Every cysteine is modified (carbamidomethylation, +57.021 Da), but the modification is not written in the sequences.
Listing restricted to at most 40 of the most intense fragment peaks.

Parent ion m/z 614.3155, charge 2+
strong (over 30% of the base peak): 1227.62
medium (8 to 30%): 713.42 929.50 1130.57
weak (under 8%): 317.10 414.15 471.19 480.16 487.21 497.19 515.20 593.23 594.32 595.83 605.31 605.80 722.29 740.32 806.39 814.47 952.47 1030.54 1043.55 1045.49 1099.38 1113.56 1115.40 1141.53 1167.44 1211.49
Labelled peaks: 1227.62 p, 713.42 y6, 1130.57 y10, 929.50 y8, 1043.55 y9, 814.47 y7, 605.80 p-17^2, 515.20 b5, 605.31 p-18^2, 414.15 b4, 1113.56 y10-17, 722.29 b7-18, 497.19 b5-18, 487.21 a5, 952.47 b9, 740.32 b7
Proposed peptide: PSNDTPQIVTR
Match probability: 99%
Not ruled out: none found
Mods: none; Formula: C51H86N16O19; Calculated mass: 1226.6255 Da; From protein: FCP1 homology domain-containing protein (PDIGIT_LOCUS10411, A0A9W4UJV2); Location: 251-261; Protein's organism: Periconia digitata; Measured neutral mass: 1226.616 Da

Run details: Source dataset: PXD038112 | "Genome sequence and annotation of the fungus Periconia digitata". Biological source: Periconia digitata. Protein digestion was performed with trypsin. The instrument used was timsTOF Pro.